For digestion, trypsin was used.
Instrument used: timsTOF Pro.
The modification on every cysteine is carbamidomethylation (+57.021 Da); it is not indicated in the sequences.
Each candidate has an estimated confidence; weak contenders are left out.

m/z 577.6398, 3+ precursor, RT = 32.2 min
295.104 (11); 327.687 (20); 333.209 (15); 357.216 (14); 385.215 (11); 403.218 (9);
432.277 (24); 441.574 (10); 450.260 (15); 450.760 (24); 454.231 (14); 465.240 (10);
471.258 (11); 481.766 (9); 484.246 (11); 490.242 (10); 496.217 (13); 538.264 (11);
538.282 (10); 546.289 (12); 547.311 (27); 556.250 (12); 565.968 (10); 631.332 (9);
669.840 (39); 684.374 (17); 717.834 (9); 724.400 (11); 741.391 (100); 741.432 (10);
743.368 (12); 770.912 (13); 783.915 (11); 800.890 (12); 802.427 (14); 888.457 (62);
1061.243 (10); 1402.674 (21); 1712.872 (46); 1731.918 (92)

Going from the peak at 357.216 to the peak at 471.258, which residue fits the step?
It works out to 114.042, which fits asparagine (N) (residue mass 114.043).

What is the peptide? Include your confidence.
KDLNLSATFGHDVSVK (99%)

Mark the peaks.
y3 333.209, b3 357.216, y4 432.277, b4-NH3 454.231, b4 471.258, y5 547.311, y6 684.374, b7-H2O 724.400, y7 741.391, b14++ 743.368, y8 888.457

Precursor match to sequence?
Calculated m/z 577.6406 implies an error of -1.3 ppm.

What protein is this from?
Uncharacterized protein (CCNA_03325, A0A0H3CBB1), residues 40 to 55.